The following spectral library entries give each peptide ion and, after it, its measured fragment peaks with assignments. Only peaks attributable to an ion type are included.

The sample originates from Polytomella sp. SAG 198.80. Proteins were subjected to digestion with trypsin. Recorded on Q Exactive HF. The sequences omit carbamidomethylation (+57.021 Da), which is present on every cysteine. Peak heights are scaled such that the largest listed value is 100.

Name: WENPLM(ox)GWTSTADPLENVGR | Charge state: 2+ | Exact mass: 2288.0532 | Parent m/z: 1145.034
{159.0891, 1} (imm W), {316.1293, 3} (b2), {325.1877, 1} (NPL internal), {358.1785, 2} (PLM(ox) internal)
{428.2281, 2} (y4-NH3), {430.1725, 3} (b3), {445.2510, 4} (y4), {556.2785, 1} (y5-H2O)
{574.2931, 3} (y5), {767.4140, 3} (y7-NH3), {784.4286, 100} (y7), {899.4475, 7} (y8)
{970.4926, 6} (y9), {1158.5605, 23} (y11), {1259.6144, 52} (y12), {1502.7096, 59} (y14)
{1649.7588, 23} (y15)
END
Confidence: 99%